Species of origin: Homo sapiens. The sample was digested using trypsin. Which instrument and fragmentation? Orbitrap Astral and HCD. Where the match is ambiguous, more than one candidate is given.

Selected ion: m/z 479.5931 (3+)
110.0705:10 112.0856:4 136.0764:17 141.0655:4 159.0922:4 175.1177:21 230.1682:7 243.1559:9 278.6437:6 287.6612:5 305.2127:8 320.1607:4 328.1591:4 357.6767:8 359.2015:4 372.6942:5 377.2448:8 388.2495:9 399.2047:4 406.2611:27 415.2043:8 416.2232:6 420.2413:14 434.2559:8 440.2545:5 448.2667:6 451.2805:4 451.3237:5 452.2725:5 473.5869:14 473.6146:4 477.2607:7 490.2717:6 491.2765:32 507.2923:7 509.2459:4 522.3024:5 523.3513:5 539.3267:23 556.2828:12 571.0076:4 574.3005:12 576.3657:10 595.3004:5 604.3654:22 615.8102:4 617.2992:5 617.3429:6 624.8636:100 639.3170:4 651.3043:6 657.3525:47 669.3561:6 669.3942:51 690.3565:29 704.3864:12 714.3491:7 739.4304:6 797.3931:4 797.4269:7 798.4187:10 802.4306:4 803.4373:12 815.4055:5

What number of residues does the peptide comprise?
Number of residues: 12.

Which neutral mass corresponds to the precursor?
1435.757 Da, the result of (m/z minus 1.00728) times 3.

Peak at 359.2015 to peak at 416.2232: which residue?
A residue mass of 57.0215, that of glycine (G), matches the observed gap of 57.0217.

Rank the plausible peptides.
(tmtpro)-EGLTGTGTGPSR
Confidence: 99%

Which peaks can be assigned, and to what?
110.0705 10 n/a
112.0856 4 imm R-NH3
136.0764 17 n/a
141.0655 4 n/a
159.0922 4 n/a
175.1177 21 y1
230.1682 7 n/a
243.1559 9 n/a
278.6437 6 y6-H2O++
287.6612 5 n/a
305.2127 8 whole tag
320.1607 4 n/a
328.1591 4 n/a
357.6767 8 y8-H2O++
359.2015 4 y3
372.6942 5 n/a
377.2448 8 n/a
388.2495 9 n/a
399.2047 4 n/a
406.2611 27 a1
415.2043 8 n/a
416.2232 6 y4
420.2413 14 n/a
434.2559 8 b1
440.2545 5 n/a
448.2667 6 n/a
451.2805 4 n/a
451.3237 5 n/a
452.2725 5 n/a
473.5869 14 prec-H2O+++
473.6146 4 n/a
477.2607 7 n/a
490.2717 6 n/a
491.2765 32 b2
507.2923 7 n/a
509.2459 4 n/a
522.3024 5 n/a
523.3513 5 n/a
539.3267 23 n/a
556.2828 12 y6-H2O
571.0076 4 n/a
574.3005 12 y6
576.3657 10 a3
595.3004 5 n/a
604.3654 22 b3
615.8102 4 n/a
617.2992 5 n/a
617.3429 6 n/a
624.8636 100 n/a
639.3170 4 n/a
651.3043 6 n/a
657.3525 47 n/a
669.3561 6 n/a
669.3942 51 n/a
690.3565 29 n/a
704.3864 12 n/a
714.3491 7 y8-H2O
739.4304 6 n/a
797.3931 4 n/a
797.4269 7 n/a
798.4187 10 n/a
802.4306 4 n/a
803.4373 12 n/a
815.4055 5 y9-H2O